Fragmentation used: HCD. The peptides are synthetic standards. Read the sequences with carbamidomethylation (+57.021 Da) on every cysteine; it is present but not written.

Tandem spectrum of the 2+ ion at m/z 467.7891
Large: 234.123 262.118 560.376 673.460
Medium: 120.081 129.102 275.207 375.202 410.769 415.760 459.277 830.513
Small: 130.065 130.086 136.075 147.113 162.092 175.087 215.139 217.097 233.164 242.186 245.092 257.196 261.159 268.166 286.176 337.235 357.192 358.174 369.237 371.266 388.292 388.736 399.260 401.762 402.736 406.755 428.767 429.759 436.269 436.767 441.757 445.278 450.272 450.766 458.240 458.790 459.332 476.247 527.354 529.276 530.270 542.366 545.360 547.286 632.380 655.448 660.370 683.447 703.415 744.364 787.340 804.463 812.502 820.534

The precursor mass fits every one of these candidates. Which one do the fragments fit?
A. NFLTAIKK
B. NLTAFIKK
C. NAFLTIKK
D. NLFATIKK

Option: A; peptide: NFLTAIKK.

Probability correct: 0.99
Explained peaks: 120.081 = imm. F, 129.102 = y1-H2O, 130.086 = y1-NH3, 147.113 = y1, 215.139 = int LT, 233.164 = int FL-CO, 234.123 = a2, 242.186 = int IK, 245.092 = b2-NH3, 257.196 = y2-H2O, 261.159 = int FL, 262.118 = b2, 268.166 = int LTA-H2O, 275.207 = y2, 286.176 = int LTA, 337.235 = y6^2+, 357.192 = b3-H2O, 358.174 = b3-NH3, 371.266 = y3-NH3, 375.202 = b3, 388.292 = y3, 399.260 = int LTAI, 401.762 = y7-H2O^2+, 410.769 = y7^2+, 458.240 = b4-H2O, 459.277 = prec-NH3^2+, 459.332 = y4, 476.247 = b4, 529.276 = b5-H2O, 542.366 = y5-H2O, 547.286 = b5, 560.376 = y5, 632.380 = a6, 655.448 = y6-H2O, 660.370 = b6, 673.460 = y6, 820.534 = y7